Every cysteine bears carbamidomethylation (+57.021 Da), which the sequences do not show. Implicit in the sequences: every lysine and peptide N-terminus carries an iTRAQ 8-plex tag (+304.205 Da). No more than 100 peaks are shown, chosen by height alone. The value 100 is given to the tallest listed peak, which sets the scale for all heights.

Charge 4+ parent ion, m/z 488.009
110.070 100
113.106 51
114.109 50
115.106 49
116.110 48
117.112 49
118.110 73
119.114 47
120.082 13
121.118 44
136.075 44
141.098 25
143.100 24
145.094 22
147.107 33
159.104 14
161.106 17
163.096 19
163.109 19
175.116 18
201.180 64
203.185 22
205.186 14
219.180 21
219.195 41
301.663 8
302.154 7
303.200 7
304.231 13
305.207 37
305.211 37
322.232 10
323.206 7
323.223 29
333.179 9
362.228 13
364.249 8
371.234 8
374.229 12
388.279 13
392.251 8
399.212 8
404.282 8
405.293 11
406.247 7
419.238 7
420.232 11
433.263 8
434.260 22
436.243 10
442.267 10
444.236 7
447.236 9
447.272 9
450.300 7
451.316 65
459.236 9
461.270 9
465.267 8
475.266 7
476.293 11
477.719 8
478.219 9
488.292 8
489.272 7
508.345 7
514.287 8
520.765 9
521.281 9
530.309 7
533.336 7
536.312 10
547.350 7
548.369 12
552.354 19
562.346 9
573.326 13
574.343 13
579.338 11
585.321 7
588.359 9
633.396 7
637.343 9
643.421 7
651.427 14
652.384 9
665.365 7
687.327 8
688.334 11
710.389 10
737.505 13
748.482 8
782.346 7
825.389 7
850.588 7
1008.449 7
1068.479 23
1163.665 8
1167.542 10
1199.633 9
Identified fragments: 451.316 y1, 651.427 y3, 442.267 b1, 688.334 b3, 825.389 b4, 477.719 b5^2, 1068.479 b6, 1167.542 b7, 110.070 imm. H, 305.211 intact tag, 113.106 reporter ion, 114.109 reporter ion, 115.106 reporter ion, 116.110 reporter ion, 117.112 reporter ion, 118.110 reporter ion, 119.114 reporter ion, 121.118 reporter ion, 478.219 b5^2 13C
Peptide matches:
* HMDHENVMSIK	0.99
Molecular formula: C69[13C]14H137N23[15N]2O24S2; Explained intensity: 40%; Precursor neutral mass: 1948.007 Da; Order not shown by the fragments: M2-D3, S9-I10

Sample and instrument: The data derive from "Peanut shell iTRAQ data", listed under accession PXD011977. Organism of origin: Arachis hypogaea. Sample conditions: run type: fraction series; material: shell; extract: high-pH reversed-phase peptide fraction; itraq channels: mixed treatment conditions. The proteins were cleaved with trypsin. Mass spectrometer used: TripleTOF 5600.